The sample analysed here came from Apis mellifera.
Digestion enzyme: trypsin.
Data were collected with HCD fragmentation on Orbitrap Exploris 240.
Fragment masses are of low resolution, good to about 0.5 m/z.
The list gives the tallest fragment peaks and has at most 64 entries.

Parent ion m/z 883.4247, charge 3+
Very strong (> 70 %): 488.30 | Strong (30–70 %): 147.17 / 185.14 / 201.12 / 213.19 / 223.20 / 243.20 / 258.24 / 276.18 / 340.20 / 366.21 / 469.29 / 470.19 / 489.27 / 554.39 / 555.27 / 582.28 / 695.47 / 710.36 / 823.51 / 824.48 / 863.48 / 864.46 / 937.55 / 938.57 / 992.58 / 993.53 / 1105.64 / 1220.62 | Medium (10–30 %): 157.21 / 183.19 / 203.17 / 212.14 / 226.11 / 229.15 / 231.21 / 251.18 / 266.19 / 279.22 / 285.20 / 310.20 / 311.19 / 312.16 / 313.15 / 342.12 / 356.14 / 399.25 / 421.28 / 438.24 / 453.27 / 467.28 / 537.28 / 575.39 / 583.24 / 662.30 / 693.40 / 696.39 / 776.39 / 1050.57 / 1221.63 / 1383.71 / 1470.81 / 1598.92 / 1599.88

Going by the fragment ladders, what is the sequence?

A neutral mass of 2647.252 Da follows from the precursor at m/z 883.4247 with charge 3+.

In the y series, reading runs from the C-terminus and begins at water plus a proton (19.018):
y1 147.17: +128.15 = K/Q
y2 310.20: +163.03 = Y
y3 438.24: +128.04 = K/Q
y4 575.39: +137.15 = H
y5 662.30: +86.91 = S
y6 776.39: +114.09 = N
y7 863.48: +87.09 = S
y8 992.58: +129.10 = E
y9 1105.64: +113.06 = L/I
y10 1220.62: +114.98 = D
y11 1383.71: +163.09 = Y
y12 1470.81: +87.10 = S
y(n) 1598.92: +128.11 = a gap that could be K/Q, or A + G
Difference between MH+ and the last y ion: 1049.34 = a gap, not read here

b series | from N-terminus | start H+ (1.007):
b(n) 453.27: +452.26 = a gap, not read here
b(n) 582.28: +129.01 = E
b(n) 695.47: +113.19 = L/I
b(n) 823.51: +128.04 = K/Q
b(n) 937.55: +114.04 = N
b(n) 1050.57: +113.02 = L/I

Result: [452.26 Da]EL(K/Q)NL[128.11 Da]SYDLESNSH(K/Q)Y(K/Q), incomplete where a mass is shown. L stands for leucine or isoleucine, which have the same mass.

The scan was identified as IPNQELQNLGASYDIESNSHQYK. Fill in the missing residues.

IPNQ weighs 452.238, for the gap of 452.26.
GA weighs 128.059, for the gap of 128.11.
Peptide mass: 2647.251 Da (calculated).

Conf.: very high, 98%
Interpreted peaks: 147.17 y1, 183.19 a2, 310.20 y2, 421.28 y3-NH3, 438.24 y3, 453.27 b4, 554.39 a5 or b10++, 575.39 y4, 582.28 b5, 583.24 b5 13C, 662.30 y5, 695.47 b6, 696.39 b6 13C, 776.39 y6, 823.51 b7, 863.48 y7, 864.46 y7 13C, 937.55 b8, 938.57 b8 13C, 992.58 y8, 993.53 y8 13C, 1050.57 b9, 1105.64 y9, 1220.62 y10, 1221.63 y10 13C, 1383.71 y11, 1470.81 y12, 1598.92 y14, 1599.88 y14 13C